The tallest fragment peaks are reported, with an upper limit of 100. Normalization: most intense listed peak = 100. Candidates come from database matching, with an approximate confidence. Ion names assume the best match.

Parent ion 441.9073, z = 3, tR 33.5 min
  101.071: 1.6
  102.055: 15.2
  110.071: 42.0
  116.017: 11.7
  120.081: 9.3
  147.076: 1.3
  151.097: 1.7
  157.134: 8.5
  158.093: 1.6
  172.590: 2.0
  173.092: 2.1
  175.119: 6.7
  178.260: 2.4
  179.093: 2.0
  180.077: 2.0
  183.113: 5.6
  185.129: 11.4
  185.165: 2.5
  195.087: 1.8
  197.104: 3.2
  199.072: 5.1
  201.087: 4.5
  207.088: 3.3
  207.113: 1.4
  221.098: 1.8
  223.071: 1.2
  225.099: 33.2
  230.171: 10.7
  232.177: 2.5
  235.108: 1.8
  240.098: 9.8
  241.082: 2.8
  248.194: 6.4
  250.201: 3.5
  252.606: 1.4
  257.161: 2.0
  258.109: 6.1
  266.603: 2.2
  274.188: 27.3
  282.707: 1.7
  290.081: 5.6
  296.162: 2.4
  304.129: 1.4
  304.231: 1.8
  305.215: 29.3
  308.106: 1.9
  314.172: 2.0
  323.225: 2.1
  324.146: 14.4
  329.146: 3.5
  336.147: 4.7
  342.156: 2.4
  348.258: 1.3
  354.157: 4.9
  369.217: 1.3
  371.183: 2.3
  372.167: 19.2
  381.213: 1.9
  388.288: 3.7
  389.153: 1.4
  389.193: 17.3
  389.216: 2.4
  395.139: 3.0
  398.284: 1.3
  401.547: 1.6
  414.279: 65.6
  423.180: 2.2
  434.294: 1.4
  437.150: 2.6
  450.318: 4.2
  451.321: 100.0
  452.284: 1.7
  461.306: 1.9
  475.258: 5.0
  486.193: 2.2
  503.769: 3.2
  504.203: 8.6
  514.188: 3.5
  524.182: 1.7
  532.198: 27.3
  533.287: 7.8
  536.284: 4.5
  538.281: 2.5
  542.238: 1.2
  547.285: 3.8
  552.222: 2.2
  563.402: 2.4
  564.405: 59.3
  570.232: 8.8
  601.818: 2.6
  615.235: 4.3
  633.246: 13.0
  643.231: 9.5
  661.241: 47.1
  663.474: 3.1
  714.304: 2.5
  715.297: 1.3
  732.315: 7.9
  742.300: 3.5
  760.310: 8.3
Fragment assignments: 451.321 y1 +K[TMTpro], 564.405 y2 +L, 282.707 y2²⁺, 663.474 y3 +V, 225.099 b2 +HS, 372.167 b3 +F, 532.198 b4 +C[Carbamidomethyl], 266.603 b4²⁺, 661.241 b5 +E, 760.310 b6 +V, 434.294 y1-NH3, 207.088 b2-H2O, 354.157 b3-H2O, 514.188 b4-H2O, 643.231 b5-H2O, 742.300 b6-H2O, 197.104 a2, 504.203 a4, 633.246 a5, 732.315 a6, 207.113 int SF-CO, 235.108 int SF, 290.081 int C[Carbamidomethyl]E, 308.106 int FC[Carbamidomethyl], 389.153 int C[Carbamidomethyl]EV, 395.139 int SFC[Carbamidomethyl], 437.150 int FC[Carbamidomethyl]E, 524.182 int SFC[Carbamidomethyl]E, 102.055 immonium E, 110.071 immonium H, 120.081 immonium F, 305.215 intact tag
Possible peptides: {"HSFC[Carbamidomethyl]EVLK[TMTpro]": 0.99}
Mods: carbamidomethylation on C4 and a TMTpro tag on K8
Formula: C53[13C]7H95N13[15N]2O16S
Theoretical neutral mass: 1322.6977 Da
Bonds covered: 6 of 7
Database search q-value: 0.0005
Species: Mus musculus
Observed mass: 1322.700 Da
Order taken from the database: H1-S2

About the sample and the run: The sample comes from Mus musculus. Sample conditions: material: heart. Proteins were proteolysed with trypsin. Data were collected with HCD fragmentation on Orbitrap Fusion Lumos.